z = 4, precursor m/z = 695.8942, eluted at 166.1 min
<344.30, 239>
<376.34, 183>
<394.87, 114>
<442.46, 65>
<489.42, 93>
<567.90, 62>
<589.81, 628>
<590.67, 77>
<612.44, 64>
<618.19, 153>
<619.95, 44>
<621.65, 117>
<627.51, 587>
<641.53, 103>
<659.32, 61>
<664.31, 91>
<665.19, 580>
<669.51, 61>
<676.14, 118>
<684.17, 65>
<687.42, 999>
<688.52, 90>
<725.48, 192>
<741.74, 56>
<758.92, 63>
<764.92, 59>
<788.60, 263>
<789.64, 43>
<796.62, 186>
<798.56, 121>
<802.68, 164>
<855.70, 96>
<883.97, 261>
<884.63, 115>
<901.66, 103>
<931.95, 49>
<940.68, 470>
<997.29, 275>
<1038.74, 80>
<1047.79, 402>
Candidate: [+229.1629]-AIHIHSDMFSVQNGLLTPTLK[+229.1629] - 99%
Mods: a TMT 6/10/11-plex tag on the N-terminus and a TMT 6/10/11-plex tag on K21
Share of listed intensity explained: 82%
Backbone bonds with an ion: 10 of 20
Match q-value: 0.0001
Protein: Long-chain-fatty-acid--CoA ligase 6 (ACSL6, Q9UKU0)
Taxon: Homo sapiens
Observed mass: 2779.548 Da
Order taken from the database: A1-M8, S10-Q12, P18-T19
Assigned peaks: 344.30 (y4++) | 376.34 (y1) | 394.87 (y5++) | 489.42 (y2) | 567.90 (b8++) | 589.81 (b14+++) | 627.51 (b15+++) | 641.53 (b9++) | 665.19 (b16+++) | 669.51 (y4-H2O) | 676.14 (b10-H2O++) | 687.42 (y4) | 688.52 (y4 isotope) | 741.74 (y12-H2O++) | 788.60 (y5) | 789.64 (y5 isotope) | 798.56 (b12++) | 802.68 (b20+++) | 855.70 (b13++) | 883.97 (b14++) | 901.66 (y6) | 940.68 (b15++) | 997.29 (b16++) | 1038.74 (b17-H2O++) | 1047.79 (b17++)

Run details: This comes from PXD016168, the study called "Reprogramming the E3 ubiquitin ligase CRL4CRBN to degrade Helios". Taxonomy: Homo sapiens. The study develops small-molecule molecular glues that reprogram the CRL4-CRBN E3 ligase to degrade the Treg transcription factor Helios. Global proteomics in Jurkat cells treated with DMSO (triplicate) or 1 µM of compound ALV1 or ALV2 for 4 hours assesses degradation selectivity, with all conditions multiplexed in one TMT 11-plex pool analysed as 24 fractions. Experimental condition: run type: fraction series; strain: Jurkat; material: cells; health: T-cell acute lymphoblastic leukemia cell line; time: 4 hours; tmt channels: vehicle (DMSO) x3, ALV1 1 µM, ALV2 1 µM; fraction: 17. The sample was digested using trypsin. Instrument: Orbitrap Fusion Lumos, CID. Low-resolution MS/MS; allow 0.5 m/z on fragment masses.